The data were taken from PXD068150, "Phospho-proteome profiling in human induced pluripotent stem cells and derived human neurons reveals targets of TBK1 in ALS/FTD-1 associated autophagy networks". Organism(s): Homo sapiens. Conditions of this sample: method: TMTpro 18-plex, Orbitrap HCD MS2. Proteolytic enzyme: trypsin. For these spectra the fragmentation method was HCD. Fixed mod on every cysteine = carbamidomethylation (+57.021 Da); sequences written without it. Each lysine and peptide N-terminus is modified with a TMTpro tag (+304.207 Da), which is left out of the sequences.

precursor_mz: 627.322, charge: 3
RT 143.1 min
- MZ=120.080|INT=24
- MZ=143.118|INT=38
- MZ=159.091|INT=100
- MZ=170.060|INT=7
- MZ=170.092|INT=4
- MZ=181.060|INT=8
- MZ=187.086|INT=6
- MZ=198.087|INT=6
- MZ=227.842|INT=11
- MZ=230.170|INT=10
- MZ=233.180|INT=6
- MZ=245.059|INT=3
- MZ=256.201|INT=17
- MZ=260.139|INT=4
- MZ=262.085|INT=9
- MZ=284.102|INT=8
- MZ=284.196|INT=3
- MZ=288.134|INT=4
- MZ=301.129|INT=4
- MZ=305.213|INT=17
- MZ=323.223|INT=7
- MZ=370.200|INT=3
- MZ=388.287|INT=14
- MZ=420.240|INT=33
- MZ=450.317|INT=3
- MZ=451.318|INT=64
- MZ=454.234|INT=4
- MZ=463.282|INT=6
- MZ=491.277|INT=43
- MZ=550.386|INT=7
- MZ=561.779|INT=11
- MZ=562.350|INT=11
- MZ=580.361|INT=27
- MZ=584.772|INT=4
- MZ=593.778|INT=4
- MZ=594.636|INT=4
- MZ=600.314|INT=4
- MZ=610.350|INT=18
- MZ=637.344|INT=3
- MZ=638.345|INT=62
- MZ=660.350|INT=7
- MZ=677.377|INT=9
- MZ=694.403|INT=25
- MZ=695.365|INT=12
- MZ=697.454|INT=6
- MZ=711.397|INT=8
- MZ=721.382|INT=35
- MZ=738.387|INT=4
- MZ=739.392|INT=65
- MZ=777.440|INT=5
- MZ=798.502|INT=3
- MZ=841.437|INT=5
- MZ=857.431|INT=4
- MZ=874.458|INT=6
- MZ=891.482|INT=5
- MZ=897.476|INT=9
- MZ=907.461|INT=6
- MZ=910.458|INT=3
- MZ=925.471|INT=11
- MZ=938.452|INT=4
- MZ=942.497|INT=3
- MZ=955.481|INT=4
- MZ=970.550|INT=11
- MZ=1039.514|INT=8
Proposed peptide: DAFTWNM[Oxidation]NEK [very strong, 99%]
Mods: oxidation on M7
Formula: C71[13C]14H128N16[15N]4O25S
Calculated mass: 1878.9431 Da
Explained intensity: 71%
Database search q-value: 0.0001
From protein: SWI/SNF-related matrix-associated actin-dependent regulator of chromatin subfamily B member 1 (SMARCB1, Q12824)
Measured neutral mass: 1878.944 Da
Order taken from the database: none
Assigned peaks:
120.080: imm. F
159.091: imm. W
260.139: int(TW-CO)
262.085: int(NM[Oxidation])
288.134: int(TW)
301.129: int(WN)
305.213: cleaved tag
420.240: b(1)+
451.318: y(1)+
463.282: a(2)+
491.277: b(2)+
562.350: y(2)-H2O+
580.361: y(2)+
610.350: a(3)+
638.345: b(3)+
677.377: y(3)-NH3+
694.403: y(3)+
711.397: a(4)+
721.382: b(4)-H2O+
739.392: b(4)+
777.440: y(4)-CH4SO+
841.437: y(4)+
891.482: y(5)-CH4SO+
897.476: a(5)+
907.461: b(5)-H2O+
925.471: b(5)+
938.452: y(5)-NH3+
955.481: y(5)+
1039.514: b(6)+